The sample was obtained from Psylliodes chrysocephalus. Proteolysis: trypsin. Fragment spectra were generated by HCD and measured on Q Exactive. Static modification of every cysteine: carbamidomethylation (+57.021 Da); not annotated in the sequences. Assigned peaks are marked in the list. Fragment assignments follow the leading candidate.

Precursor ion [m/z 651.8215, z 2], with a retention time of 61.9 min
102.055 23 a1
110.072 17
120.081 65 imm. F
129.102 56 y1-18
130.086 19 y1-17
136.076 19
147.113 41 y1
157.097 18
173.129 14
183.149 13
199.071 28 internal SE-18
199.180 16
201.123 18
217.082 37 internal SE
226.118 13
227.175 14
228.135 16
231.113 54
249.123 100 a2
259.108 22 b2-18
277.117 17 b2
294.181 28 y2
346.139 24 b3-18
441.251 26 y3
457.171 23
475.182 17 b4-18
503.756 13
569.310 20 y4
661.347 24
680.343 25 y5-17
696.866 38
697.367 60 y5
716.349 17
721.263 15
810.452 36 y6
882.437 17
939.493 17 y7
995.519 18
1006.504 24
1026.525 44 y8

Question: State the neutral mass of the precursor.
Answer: Multiplying (m/z − 1.00728) by 2 gives a neutral mass of 1301.628 Da.

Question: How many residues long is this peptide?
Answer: Residues: 10.

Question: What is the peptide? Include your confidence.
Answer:
1) EFSEIQQFFK: high

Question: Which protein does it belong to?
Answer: Fatty acyl-CoA reductase (PSYICH_LOCUS10448, A0A9P0D440), residues 6 to 15.

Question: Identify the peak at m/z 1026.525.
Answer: m/z 1026.525 is identified as y8, representing the last 8 residues (SEIQQFFK), charge 1+.